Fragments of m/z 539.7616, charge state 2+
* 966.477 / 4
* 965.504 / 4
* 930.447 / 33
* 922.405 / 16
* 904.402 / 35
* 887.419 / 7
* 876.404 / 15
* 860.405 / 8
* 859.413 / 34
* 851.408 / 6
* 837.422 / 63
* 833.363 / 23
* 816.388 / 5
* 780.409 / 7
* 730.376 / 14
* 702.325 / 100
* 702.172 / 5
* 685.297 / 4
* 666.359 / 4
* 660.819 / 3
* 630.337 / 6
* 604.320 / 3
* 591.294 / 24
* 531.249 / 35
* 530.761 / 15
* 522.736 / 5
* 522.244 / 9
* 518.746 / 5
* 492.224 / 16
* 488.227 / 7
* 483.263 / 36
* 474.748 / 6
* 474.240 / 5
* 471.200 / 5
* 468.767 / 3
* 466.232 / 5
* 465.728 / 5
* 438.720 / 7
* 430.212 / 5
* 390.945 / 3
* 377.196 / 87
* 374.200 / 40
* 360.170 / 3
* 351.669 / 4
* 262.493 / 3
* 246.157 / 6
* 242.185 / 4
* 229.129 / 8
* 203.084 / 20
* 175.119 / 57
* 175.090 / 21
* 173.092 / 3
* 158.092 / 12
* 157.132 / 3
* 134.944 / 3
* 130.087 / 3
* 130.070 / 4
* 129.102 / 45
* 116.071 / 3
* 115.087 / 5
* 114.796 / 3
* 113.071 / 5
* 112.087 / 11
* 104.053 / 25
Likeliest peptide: MAERVDMAR (very high)
Bond coverage: 8 of 8; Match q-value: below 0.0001; Protein: Aconitate hydratase A (Celly_0466, F0R9H9); Protein's organism: Cellulophaga lytica; Neutral mass: 1077.509 Da
Matched peaks:
ion	m/z
immonium M	104.053
immonium R-NH3	112.087
y1-NH3	158.092
a2	175.090
y1	175.119
b2	203.084
y2-NH3	229.129
y2	246.157
b6²⁺	351.669
y3-NH3	360.170
y6²⁺	374.200
y3	377.196
y7-NH3²⁺	430.212
y7²⁺	438.720
y8-NH3²⁺	465.728
y8-NH3²⁺ M+1	466.232
b4-NH3	471.200
y8²⁺	474.240
b4	488.227
y4	492.224
precursor-H2O²⁺	530.761
precursor-NH3²⁺	531.249
y5	591.294
b6-NH3	685.297
b6	702.325
y6-NH3	730.376
b7	833.363
y7-NH3	859.413
a8	876.404
b8	904.402
y8-NH3	930.447

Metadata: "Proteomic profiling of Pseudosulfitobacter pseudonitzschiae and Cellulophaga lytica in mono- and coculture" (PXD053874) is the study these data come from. The study covers Cellulophaga lytica and Pseudosulfitobacter pseudonitzschiae. The proteins were cleaved with trypsin. Acquired on Orbitrap Exploris 480 with HCD.